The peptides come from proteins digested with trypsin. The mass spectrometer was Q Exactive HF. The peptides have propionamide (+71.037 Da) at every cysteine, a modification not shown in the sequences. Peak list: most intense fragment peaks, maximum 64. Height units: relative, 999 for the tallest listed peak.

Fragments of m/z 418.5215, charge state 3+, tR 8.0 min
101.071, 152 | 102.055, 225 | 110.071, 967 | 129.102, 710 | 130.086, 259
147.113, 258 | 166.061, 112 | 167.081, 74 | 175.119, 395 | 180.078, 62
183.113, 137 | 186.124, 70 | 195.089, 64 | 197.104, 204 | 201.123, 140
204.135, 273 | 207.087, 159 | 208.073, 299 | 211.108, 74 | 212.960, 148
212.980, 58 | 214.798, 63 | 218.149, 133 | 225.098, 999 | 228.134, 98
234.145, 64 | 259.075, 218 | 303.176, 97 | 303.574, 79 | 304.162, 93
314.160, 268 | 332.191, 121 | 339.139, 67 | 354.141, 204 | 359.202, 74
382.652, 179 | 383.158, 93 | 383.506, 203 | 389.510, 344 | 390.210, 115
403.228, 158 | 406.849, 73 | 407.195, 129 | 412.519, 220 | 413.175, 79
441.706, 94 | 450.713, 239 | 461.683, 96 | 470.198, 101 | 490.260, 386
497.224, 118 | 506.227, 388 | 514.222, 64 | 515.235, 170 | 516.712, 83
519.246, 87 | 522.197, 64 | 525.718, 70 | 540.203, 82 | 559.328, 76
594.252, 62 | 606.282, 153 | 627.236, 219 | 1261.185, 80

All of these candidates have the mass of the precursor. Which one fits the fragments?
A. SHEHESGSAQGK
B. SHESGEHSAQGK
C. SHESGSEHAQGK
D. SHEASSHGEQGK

Answer: B (SHESGEHSAQGK).

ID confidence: 0.99
Peak identities:
101.071: immonium Q
102.055: immonium E
110.071: immonium H
129.102: y1-18
130.086: y1-17
147.113: y1
186.124: y2-18
197.104: a2
204.135: y2
207.087: b2-18
225.098: b2
314.160: y6^2+
332.191: y3
354.141: b3
382.652: b7^2+
389.510: y11^3+
403.228: y4
407.195: y8^2+
412.519: parent-18^3+
441.706: y9-18^2+
450.713: y9^2+
461.683: b9^2+
490.260: y5
506.227: y10-18^2+
515.235: y10^2+
516.712: b10-18^2+
525.718: b10^2+
627.236: b6